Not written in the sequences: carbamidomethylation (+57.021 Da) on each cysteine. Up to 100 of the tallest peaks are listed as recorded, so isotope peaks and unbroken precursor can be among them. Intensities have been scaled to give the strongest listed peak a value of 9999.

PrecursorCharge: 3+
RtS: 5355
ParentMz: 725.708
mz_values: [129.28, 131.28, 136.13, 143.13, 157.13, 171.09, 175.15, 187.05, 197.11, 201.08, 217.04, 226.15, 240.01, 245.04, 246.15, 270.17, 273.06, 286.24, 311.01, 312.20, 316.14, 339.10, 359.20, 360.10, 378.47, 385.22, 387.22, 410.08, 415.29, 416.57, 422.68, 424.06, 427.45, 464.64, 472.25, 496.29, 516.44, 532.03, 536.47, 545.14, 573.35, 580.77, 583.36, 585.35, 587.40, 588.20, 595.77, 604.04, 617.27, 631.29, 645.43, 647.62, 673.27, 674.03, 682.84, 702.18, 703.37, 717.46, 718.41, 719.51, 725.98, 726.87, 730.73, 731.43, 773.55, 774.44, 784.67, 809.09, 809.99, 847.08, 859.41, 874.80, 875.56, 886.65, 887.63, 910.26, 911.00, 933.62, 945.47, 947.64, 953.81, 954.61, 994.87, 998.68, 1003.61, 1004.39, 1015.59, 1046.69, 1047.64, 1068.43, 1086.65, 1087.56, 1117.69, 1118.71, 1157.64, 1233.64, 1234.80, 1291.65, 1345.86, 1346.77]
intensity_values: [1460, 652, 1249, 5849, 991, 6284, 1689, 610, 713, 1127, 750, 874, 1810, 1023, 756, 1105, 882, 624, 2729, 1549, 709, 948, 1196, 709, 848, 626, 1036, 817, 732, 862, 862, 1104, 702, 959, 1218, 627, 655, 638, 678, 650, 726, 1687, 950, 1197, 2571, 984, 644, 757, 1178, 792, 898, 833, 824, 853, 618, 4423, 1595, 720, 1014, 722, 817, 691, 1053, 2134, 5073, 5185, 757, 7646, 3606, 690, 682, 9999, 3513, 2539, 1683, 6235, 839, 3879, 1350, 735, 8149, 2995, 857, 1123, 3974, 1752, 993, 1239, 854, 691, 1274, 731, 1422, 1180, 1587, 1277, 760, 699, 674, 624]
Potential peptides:
1. GNKPVDYPFAAEIADDILAR - 99%
Mods: none; Formula: C98H151N25O31; Monoisotopic mass: 2174.1008 Da; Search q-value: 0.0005; From protein: ATP synthase gamma chain (atpG, A9W2R2); Precursor neutral mass: 2174.102 Da
Labelled peaks: 774.44 -> b7; 773.55 -> y7; 702.18 -> b13(2+); 587.40 -> y5; 886.65 -> y8; 175.15 -> y1; 580.77 -> b11(2+); 887.63 -> y8 isotope; 1157.64 -> y11; 1086.65 -> y10; 136.13 -> immonium Y; 472.25 -> y4; 359.20 -> y3; 387.22 -> y7(2+); 1015.59 -> y9; 157.13 -> y1-18; 583.36 -> a6; 645.43 -> b12(2+); 1087.56 -> y10 isotope; 536.47 -> b10-18(2+); 496.29 -> b5

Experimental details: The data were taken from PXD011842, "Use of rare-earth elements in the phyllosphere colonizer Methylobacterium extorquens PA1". Species: Methylorubrum extorquens PA1. Cells lysed in 8 M urea by sonication, reduced with TCEP, alkylated with iodoacetamide, trypsin-digested, C18-desalted; nanoLC on a 50 cm EASY-Spray C18 column, Orbitrap Fusion DDA top-speed with HCD and ion-trap MS2. Recorded for this sample: strain: PA1; material: bacterial cells. Cleaved with trypsin. The instrument was Orbitrap Fusion, and the fragmentation method was HCD. Fragments were measured at unit resolution, so match them within 0.5 m/z.